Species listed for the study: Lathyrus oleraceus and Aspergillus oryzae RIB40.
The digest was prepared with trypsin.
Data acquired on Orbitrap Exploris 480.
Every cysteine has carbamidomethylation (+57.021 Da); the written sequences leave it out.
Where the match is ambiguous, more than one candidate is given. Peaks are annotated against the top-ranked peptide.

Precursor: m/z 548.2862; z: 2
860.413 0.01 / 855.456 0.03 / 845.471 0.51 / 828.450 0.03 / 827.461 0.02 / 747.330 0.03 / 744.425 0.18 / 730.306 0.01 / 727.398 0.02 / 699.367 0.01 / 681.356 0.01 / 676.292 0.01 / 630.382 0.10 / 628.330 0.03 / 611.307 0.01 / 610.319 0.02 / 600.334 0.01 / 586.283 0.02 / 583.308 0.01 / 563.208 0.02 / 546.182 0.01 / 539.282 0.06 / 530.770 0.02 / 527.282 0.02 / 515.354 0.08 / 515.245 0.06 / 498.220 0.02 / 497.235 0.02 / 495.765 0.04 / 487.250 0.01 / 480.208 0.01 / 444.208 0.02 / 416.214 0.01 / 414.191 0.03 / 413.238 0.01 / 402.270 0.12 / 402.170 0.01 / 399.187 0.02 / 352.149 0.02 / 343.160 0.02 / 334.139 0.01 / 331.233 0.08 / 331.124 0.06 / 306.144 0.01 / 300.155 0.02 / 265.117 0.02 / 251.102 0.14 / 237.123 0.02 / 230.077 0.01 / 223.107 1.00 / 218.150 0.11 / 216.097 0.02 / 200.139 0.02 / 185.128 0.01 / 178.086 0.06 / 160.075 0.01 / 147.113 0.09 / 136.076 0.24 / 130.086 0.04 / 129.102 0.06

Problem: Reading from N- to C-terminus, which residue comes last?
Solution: It is lysine (K).

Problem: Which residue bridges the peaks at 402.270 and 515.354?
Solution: Delta = 113.084; match: leucine or isoleucine (L/I) (residue mass 113.084).

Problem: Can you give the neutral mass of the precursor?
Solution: 1094.558 Da = 2 × (m/z − 1.00728).

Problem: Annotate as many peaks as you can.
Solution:
m/z 147.113: y(1)
m/z 218.150: y(2)
m/z 331.233: y(3)
m/z 402.270: y(4)
m/z 515.354: y(5)
m/z 630.382: y(6)
m/z 744.425: y(7)
m/z 845.471: y(8)
m/z 251.102: b(2)
m/z 352.149: b(3)
m/z 129.102: y(1)-18
m/z 130.086: y(1)-17
m/z 200.139: y(2)-18
m/z 727.398: y(7)-17
m/z 827.461: y(8)-18
m/z 828.450: y(8)-17
m/z 495.765: y(9)-18^2+
m/z 334.139: b(3)-18
m/z 563.208: b(5)-18
m/z 676.292: b(6)-18
m/z 747.330: b(7)-18
m/z 860.413: b(8)-18
m/z 223.107: a(2)
m/z 539.282: prec-18^2+
m/z 185.128: int IA
m/z 216.097: int TN
m/z 230.077: int ND
m/z 237.123: int YT-28
m/z 265.117: int YT
m/z 300.155: int DIA
m/z 331.124: int TND
m/z 343.160: int NDI
m/z 413.238: int DIAL
m/z 444.208: int TNDI
m/z 136.076: imm Y

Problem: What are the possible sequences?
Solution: SYTNDIALAK
Probability correct: 0.99